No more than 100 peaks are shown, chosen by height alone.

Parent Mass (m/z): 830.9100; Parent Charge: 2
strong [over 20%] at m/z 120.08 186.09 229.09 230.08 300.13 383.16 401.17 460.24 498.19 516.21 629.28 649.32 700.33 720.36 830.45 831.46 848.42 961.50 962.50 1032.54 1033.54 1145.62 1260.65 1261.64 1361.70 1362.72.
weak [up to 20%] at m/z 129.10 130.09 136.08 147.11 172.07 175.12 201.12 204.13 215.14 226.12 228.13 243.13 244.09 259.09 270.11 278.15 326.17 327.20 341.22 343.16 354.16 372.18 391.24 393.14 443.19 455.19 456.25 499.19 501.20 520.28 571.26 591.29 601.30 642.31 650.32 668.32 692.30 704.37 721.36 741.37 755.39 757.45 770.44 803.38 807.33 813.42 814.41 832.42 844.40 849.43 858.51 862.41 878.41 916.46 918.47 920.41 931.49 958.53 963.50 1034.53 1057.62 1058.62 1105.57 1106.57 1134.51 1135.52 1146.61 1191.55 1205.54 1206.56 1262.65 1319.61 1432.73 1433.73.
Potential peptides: {"(carb)-GQATDIAIQAEEIMK": "99%"}
Monoisotopic mass: 1659.8138 Da
Explained intensity: 55%
Bond coverage: 13 of 14
Protein: ATP-dependent Clp protease proteolytic subunit, mitochondrial (CLPP, Q16740)
Residues: 186-200
Observed mass: 1659.805 Da
Fragment assignments: 147.11 y(1)+ +K, 278.15 y(2)+ +M, 391.24 y(3)+ +I, 520.28 y(4)+ +E, 649.32 y(5)+ +E, 720.36 y(6)+ +A, 848.42 y(7)+ +Q, 961.50 y(8)+ +I, 1032.54 y(9)+ +A, 1145.62 y(10)+ +I, 1260.65 y(11)+ +D, 1361.70 y(12)+ +T, 1432.73 y(13)+ +A, 229.09 b(2)+ +(carb)-GQ, 300.13 b(3)+ +A, 516.21 b(5)+ +TD, 629.28 b(6)+ +I, 700.33 b(7)+ +A, 813.42 b(8)+ +I, 129.10 y(1)-H2O+, 130.09 y(1)-NH3+, 383.16 b(4)-H2O+, 498.19 b(5)-H2O+, 601.30 a(6)+, 215.14 int. EI-CO, 243.13 int. EI, 259.09 int. EE, 354.16 int. EEI-H2O, 372.18 int. EEI, 499.19 b(5)-H2O+ isotope, 650.32 y(5)+ isotope, 721.36 y(6)+ isotope, 814.41 b(8)+ isotope, 849.43 y(7)+ isotope, 962.50 y(8)+ isotope, 1033.54 y(9)+ isotope, 1261.64 y(11)+ isotope, 1262.65 y(11)+ 2nd isotope, 1362.72 y(12)+ isotope, 1433.73 y(13)+ isotope

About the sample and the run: Species sampled: Homo sapiens. Sample conditions: run type: fraction series; strain: HEK293; material: cells; fraction: 03. Proteins were digested with trypsin. Fragmented by HCD.